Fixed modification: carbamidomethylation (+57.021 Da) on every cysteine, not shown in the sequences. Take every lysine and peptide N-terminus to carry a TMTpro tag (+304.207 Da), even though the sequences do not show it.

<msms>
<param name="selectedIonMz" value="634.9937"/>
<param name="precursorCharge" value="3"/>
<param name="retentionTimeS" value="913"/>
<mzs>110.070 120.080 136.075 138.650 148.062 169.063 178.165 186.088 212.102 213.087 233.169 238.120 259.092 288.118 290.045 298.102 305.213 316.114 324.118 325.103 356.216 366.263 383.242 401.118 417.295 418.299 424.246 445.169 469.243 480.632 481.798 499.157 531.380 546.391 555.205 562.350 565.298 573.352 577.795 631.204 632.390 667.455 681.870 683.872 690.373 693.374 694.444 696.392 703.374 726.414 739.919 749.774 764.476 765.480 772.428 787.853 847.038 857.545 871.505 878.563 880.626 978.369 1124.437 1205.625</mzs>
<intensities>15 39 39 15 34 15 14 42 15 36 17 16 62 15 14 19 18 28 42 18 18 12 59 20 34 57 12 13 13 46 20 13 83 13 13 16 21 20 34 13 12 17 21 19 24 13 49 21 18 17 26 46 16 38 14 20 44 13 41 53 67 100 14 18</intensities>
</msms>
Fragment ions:
| m/z | ion |
|---|---|
| 120.080 | F immonium |
| 136.075 | Y immonium |
| 148.062 | y1 |
| 259.092 | y2-NH3 |
| 288.118 | int TEG |
| 305.213 | whole tag |
| 316.114 | y3-NH3 |
| 418.299 | b1 |
| 531.380 | b2 |
| 694.444 | b3 |
| 765.480 | b4 |
| 878.563 | b5 |
Potential peptides: {"LLYAIEETEGFGQE": "good"}
Modified residues: only the fixed ones
Elemental formula: C80[13C]7H132N16[15N]2O29
Precursor error: +0.5 ppm
Share of listed intensity explained: 29%
Backbone bonds with an ion: 6 of 13
Source protein: NEDD4-like E3 ubiquitin-protein ligase WWP2 (WWP2, O00308)
Residues: 857-870
Protein's organism: Homo sapiens
Measured neutral mass: 1901.959 Da
Order taken from the database: E6-Q13

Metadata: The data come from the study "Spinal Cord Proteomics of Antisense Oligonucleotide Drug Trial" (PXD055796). The sample under study is from Homo sapiens. Protein cleavage by trypsin. Acquisition: HCD on Orbitrap Astral.